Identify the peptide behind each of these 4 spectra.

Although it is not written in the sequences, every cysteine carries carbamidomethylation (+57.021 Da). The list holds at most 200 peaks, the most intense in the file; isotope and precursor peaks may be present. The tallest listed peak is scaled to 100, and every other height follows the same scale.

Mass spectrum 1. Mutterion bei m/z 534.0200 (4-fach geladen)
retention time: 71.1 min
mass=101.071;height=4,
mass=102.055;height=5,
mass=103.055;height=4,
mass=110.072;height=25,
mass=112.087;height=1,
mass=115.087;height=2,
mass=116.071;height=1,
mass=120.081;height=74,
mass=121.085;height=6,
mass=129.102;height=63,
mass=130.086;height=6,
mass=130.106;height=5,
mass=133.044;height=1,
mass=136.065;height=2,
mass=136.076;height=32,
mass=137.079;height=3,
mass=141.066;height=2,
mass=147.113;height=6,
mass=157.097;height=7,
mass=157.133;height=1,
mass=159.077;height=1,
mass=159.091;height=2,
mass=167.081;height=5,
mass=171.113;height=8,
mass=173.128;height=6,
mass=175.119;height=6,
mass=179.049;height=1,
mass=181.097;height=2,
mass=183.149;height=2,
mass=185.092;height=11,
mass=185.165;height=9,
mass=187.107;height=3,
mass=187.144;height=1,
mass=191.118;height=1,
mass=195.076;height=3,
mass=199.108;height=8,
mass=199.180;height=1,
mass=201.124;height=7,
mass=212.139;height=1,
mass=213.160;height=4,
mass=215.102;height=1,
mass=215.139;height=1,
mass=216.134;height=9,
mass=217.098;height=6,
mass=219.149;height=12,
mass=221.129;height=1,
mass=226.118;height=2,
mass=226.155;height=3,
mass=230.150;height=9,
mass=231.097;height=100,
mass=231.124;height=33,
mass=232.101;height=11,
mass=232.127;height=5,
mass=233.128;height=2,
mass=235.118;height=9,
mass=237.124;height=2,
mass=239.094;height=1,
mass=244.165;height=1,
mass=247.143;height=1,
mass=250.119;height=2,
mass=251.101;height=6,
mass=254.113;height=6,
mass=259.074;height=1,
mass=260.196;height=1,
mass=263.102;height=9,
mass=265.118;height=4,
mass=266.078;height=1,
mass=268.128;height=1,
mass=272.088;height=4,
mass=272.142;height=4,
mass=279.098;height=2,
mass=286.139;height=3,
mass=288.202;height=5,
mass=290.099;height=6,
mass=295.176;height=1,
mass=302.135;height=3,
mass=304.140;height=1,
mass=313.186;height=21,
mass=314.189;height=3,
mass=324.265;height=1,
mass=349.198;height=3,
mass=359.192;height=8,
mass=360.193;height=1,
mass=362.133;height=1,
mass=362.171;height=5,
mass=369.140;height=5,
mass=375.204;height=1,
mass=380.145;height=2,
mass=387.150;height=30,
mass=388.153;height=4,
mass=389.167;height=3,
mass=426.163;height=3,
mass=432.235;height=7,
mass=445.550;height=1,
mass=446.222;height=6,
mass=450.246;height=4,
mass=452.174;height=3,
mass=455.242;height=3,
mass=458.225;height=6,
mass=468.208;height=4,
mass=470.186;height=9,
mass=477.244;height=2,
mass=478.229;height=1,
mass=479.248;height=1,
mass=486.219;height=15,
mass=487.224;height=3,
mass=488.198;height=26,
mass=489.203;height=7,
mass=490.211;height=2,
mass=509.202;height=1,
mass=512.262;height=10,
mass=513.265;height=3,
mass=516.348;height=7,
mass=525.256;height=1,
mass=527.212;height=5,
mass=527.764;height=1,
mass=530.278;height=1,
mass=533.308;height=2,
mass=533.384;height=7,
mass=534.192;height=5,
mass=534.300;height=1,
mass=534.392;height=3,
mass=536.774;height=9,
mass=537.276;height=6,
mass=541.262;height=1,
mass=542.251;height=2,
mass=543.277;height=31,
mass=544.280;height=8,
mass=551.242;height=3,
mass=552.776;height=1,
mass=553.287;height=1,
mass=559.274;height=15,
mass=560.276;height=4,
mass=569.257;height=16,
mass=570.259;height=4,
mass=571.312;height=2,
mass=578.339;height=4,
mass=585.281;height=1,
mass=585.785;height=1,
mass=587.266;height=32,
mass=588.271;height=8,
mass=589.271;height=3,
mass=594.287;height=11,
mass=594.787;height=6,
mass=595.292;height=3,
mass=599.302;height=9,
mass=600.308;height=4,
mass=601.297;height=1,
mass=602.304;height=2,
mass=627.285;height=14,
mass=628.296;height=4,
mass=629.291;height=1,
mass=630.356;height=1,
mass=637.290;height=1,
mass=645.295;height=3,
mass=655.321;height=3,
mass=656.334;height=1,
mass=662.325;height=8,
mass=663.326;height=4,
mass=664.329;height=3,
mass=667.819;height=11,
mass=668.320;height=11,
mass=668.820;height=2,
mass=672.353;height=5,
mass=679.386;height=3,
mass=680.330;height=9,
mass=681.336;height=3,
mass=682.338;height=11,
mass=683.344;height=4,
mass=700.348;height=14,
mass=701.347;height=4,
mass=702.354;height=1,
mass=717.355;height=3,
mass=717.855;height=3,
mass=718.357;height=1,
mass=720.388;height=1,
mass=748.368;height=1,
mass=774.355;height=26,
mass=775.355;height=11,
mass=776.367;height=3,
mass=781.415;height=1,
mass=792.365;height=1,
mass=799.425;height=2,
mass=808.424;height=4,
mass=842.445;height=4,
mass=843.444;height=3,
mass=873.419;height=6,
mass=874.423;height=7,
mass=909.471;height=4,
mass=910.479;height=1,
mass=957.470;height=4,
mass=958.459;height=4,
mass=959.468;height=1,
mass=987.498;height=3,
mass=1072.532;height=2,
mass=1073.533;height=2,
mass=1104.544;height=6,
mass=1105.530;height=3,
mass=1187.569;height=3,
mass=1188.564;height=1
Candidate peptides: {"TPSSDVLVFDYTKHPSKPD": "firm"}
Error: +3.9 ppm | Intensity explained: 67%
Identified fragments: y2 231.10, y3 359.19, y4 446.22, y5 543.28, y5++ 272.14, y6 680.33, y7 808.42, y8 909.47, y8++ 455.24, y9 1072.53, y9++ 536.77, y10 1187.57, y10++ 594.29, y11++ 667.82, y11+++ 445.55, y12++ 717.36, b2 199.11, b3 286.14, b5 488.20, b6 587.27, b7 700.35, b8 799.43, y4-NH3++ 215.10, y6-H2O 662.33, y9-H2O++ 527.76, y10-H2O++ 585.28, b2-H2O 181.10, b3-H2O 268.13, b5-H2O 470.19, b6-H2O 569.26, b7-H2O 682.34, b8-H2O 781.42, a2 171.11, a6 559.27, a7 672.35, int(PS-CO) 157.10, int(PS-H2O) 167.08, int(PS) 185.09, int(VL-CO) 185.17, int(TK-H2O) 212.14, int(VL) 213.16, int(SK) 216.13, int(VF-CO) 219.15, int(KP) 226.16, int(TK) 230.15, int(HP) 235.12, int(YT-CO) 237.12, int(VF) 247.14, int(DY-CO) 251.10, int(FD) 263.10, int(YT) 265.12, int(SSD-H2O) 272.09, int(DY) 279.10, int(SSD) 290.10, int(PSK-H2O) 295.18, int(SDV) 302.14, int(PSK) 313.19, int(DYT-H2O) 362.13, int(VFD) 362.17, int(DYT) 380.15, int(PSSD) 387.15, int(SSDV) 389.17, int(FDY) 426.16, int(KHPS) 450.25, int(PSSDV) 486.22, int(FDYT) 527.21, int(PSSDVL) 599.30, imm. H 110.07, imm. F 120.08, imm. Y 136.08, imm. F isotope 121.09, imm. Y isotope 137.08, y2 isotope 232.10, int(PSK) isotope 314.19, y3 isotope 360.19, int(PSSD) isotope 388.15, int(PSSDV) isotope 487.22, b5 isotope 489.20, b5 2nd isotope 490.21, y9++ isotope 537.28, y5 isotope 544.28, a6 isotope 560.28, b6-H2O isotope 570.26, y10-H2O++ isotope 585.79, b6 isotope 588.27, b6 2nd isotope 589.27, y10++ isotope 594.79, y10++ 2nd isotope 595.29, int(PSSDVL) isotope 600.31, y6-H2O isotope 663.33, y6-H2O 2nd isotope 664.33, y11++ isotope 668.32, y11++ 2nd isotope 668.82, y6 isotope 681.34, b7-H2O isotope 683.34, b7 isotope 701.35, b7 2nd isotope 702.35, y12++ isotope 717.86, y12++ 2nd isotope 718.36, y8 isotope 910.48, y9 isotope 1073.53, y10 isotope 1188.56

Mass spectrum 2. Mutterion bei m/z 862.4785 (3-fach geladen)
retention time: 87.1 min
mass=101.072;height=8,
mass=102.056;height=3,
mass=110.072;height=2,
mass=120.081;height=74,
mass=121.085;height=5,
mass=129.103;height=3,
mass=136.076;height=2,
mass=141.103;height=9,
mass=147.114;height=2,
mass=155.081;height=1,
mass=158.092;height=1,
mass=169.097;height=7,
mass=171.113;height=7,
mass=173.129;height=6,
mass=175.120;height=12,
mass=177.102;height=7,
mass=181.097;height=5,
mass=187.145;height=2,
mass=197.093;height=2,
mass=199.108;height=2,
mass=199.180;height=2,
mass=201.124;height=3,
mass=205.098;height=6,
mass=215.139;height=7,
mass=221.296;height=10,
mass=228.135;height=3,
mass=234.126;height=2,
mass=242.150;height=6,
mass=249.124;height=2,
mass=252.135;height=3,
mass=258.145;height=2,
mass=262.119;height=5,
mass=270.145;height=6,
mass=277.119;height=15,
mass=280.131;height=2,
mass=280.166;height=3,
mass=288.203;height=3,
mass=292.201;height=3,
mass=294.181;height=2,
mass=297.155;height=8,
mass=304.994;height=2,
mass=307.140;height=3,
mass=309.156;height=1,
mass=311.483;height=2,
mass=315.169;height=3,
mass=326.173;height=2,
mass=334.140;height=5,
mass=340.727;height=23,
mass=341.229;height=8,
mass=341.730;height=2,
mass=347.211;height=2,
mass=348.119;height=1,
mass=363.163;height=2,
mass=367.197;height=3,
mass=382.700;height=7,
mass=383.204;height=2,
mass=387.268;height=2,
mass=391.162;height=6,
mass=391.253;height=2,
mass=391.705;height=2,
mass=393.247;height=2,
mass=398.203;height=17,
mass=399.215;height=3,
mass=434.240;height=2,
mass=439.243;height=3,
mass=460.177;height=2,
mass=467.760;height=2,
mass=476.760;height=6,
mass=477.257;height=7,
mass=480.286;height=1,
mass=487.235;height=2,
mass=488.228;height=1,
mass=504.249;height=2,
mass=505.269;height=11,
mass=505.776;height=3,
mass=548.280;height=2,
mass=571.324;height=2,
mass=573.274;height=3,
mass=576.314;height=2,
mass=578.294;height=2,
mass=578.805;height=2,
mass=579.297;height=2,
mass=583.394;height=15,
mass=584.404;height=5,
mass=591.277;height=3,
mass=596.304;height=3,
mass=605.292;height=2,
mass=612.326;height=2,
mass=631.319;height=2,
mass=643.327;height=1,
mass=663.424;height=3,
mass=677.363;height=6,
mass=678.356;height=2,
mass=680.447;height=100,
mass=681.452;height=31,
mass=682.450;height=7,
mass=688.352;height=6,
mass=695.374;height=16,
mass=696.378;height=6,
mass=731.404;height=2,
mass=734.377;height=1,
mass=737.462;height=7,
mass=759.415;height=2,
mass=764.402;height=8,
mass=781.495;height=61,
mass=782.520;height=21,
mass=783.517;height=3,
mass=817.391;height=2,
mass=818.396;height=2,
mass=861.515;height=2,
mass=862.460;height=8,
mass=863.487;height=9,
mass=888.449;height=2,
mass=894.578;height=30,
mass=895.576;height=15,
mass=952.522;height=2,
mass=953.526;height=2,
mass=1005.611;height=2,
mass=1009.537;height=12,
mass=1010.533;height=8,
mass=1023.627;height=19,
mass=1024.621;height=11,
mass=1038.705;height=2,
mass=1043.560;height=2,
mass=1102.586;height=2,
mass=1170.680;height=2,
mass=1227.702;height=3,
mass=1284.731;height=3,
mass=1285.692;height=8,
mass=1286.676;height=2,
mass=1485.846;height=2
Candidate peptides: {"TLKM(+15.99)SVQPTVSLGGFEITPPVVLR": "good"}
Error: -6.3 ppm | Intensity explained: 62%
Identified fragments: y1 175.12, y2 288.20, y3 387.27, y5 583.39, y5++ 292.20, y6 680.45, y6++ 340.73, y7 781.50, y7++ 391.25, y8 894.58, y9 1023.63, y10 1170.68, y11 1227.70, y12 1284.73, b2 215.14, y1-NH3 158.09, y6-NH3 663.42, y9-H2O 1005.61, a2 187.15, int(LG) 171.11, int(TV-CO) 173.13, int(GF-CO) 177.10, int(PT-H2O) 181.10, int(PT) 199.11, int(TV) 201.12, int(GF) 205.10, int(VQ) 228.14, int(FE-CO) 249.12, int(SLG) 258.15, int(GGF) 262.12, int(FE) 277.12, int(PPV) 294.18, int(SVQ-H2O) 297.16, int(SVQ) 315.17, int(GFE) 334.14, int(GGFE) 391.16, imm. Q 101.07, imm. E 102.06, imm. F 120.08, imm. F isotope 121.09, y6++ isotope 341.23, y6++ 2nd isotope 341.73, y6 isotope 681.45, y6 2nd isotope 682.45, y8 isotope 895.58, y9 isotope 1024.62

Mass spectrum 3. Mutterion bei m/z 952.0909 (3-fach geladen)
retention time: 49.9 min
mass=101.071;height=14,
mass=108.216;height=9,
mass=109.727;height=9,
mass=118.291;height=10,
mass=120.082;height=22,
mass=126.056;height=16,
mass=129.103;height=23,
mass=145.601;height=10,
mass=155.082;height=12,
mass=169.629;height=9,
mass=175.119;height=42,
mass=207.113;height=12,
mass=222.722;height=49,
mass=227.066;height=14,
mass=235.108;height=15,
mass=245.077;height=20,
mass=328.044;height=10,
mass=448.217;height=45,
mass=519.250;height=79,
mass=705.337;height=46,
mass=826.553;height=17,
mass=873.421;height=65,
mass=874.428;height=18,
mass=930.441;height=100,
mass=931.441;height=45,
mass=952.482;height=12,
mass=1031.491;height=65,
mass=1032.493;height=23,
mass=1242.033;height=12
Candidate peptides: {"EDEDNKKDDGISFSNQTGPAWAGSER at M+1": "good"}
Intensity explained: 77%
Identified fragments: y1 175.12, y4 448.22, y5 519.25, y6 705.34, y8 873.42, y9 930.44, y10 1031.49, b2 245.08, b2-H2O 227.07, int(GP) 155.08, int(SF-CO) 207.11, int(SF) 235.11, imm. Q 101.07, imm. F 120.08, y8 isotope 874.43, y9 isotope 931.44, y10 isotope 1032.49

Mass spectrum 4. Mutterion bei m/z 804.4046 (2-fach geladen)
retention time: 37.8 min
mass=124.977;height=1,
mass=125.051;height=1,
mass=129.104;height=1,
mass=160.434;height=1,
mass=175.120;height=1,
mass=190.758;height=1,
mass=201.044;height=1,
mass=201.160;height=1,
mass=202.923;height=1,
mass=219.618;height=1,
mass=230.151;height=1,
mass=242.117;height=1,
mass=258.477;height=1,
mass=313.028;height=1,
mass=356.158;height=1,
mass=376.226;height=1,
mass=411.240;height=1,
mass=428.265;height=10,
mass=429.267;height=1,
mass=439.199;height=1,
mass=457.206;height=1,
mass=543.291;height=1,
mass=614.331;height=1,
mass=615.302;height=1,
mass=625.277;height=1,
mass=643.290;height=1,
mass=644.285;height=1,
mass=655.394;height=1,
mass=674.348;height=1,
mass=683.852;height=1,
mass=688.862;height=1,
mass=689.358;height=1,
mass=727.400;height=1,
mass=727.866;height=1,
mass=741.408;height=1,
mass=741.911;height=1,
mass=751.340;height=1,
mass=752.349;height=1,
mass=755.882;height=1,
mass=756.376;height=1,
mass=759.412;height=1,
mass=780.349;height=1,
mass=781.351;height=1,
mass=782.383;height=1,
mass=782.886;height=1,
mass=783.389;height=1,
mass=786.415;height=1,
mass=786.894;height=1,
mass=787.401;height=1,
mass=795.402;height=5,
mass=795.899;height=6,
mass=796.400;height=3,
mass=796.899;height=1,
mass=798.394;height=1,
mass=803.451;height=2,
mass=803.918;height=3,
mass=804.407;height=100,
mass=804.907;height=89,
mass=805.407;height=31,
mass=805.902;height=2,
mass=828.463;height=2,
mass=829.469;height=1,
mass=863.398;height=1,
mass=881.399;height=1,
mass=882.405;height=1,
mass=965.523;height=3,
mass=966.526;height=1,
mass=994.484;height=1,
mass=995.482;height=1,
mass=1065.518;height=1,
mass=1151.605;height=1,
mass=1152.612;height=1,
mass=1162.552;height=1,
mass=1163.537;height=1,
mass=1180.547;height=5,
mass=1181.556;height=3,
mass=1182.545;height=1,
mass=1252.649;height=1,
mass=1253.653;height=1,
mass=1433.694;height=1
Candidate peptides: {"PGSNTWHTLADGPVR": "firm"}
Error: +5.9 ppm | Intensity explained: 95%
Identified fragments: y1 175.12, y4 428.27, y5 543.29, y6 614.33, y8 828.46, y9 965.52, y10 1151.61, y11 1252.65, y12++ 683.85, y14++ 755.88, b3 242.12, b4 356.16, b5 457.21, b6 643.29, b7 780.35, b8 881.40, b9 994.48, b10 1065.52, b11 1180.55, b14 1433.69, y4-NH3 411.24, b5-H2O 439.20, b6-H2O 625.28, a7 752.35, precursor-H2O++ 795.40, precursor-NH3++ 795.90, precursor++ 804.41, y4 isotope 429.27, b7 isotope 781.35, precursor-NH3++ isotope 796.40, precursor-NH3++ 2nd isotope 796.90, precursor++ isotope 804.91, precursor++ 2nd isotope 805.41, y8 isotope 829.47, b8 isotope 882.41, y9 isotope 966.53, b9 isotope 995.48, y10 isotope 1152.61, b11 isotope 1181.56, y11 isotope 1253.65

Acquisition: The sample comes from Homo sapiens. For these spectra the fragmentation method was HCD.